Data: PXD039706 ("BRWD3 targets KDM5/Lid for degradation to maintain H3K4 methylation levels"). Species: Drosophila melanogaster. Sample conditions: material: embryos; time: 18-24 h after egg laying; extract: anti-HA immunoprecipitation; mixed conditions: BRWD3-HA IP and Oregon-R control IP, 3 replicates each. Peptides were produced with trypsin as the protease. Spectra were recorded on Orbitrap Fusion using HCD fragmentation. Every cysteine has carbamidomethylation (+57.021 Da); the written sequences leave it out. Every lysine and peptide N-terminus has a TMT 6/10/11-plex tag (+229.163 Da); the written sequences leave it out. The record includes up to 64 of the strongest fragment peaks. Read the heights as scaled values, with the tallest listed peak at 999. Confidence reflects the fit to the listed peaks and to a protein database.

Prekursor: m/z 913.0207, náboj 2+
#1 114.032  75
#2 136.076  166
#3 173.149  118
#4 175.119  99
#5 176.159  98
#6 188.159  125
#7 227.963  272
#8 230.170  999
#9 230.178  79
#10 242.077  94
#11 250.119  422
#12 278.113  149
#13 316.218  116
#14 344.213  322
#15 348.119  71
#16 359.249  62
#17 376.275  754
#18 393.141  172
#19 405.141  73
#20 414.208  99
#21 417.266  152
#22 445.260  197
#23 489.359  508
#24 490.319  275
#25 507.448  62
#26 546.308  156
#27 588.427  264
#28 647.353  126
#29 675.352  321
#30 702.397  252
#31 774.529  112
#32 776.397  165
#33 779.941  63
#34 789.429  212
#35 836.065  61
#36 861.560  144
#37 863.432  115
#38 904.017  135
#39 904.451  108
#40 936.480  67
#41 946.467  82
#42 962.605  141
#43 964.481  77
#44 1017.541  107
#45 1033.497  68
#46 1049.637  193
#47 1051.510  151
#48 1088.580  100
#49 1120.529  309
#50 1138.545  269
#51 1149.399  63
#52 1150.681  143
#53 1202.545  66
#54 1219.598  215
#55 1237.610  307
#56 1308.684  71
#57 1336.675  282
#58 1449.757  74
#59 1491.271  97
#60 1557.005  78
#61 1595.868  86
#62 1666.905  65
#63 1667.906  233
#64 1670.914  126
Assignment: NTTETSTSSVVIK
Probability correct: 0.99
Lower-ranked matches: none found
Modifications: only the fixed ones
Precursor mass error: +1.2 ppm
Share of listed intensity explained: 63%
Backbone bonds with an ion: 12 of 12
Taxon: Drosophila melanogaster
Fragment ions: 230.170 whole tag | 316.218 a1 | 344.213 b1 | 359.249 y1-NH3 | 376.275 y1 | 417.266 a2 | 445.260 b2 | 489.359 y2 | 546.308 b3 | 588.427 y3 | 647.353 a4 | 675.352 b4 | 774.529 y5 | 776.397 b5 | 861.560 y6 | 863.432 b6 | 904.017 parent-H2O++ | 936.480 a7 | 946.467 b7-H2O | 962.605 y7 | 964.481 b7 | 1033.497 b8-H2O | 1049.637 y8 | 1051.510 b8 | 1120.529 b9-H2O | 1138.545 b9 | 1150.681 y9 | 1219.598 b10-H2O | 1237.610 b10 | 1308.684 a11 | 1336.675 b11 | 1449.757 b12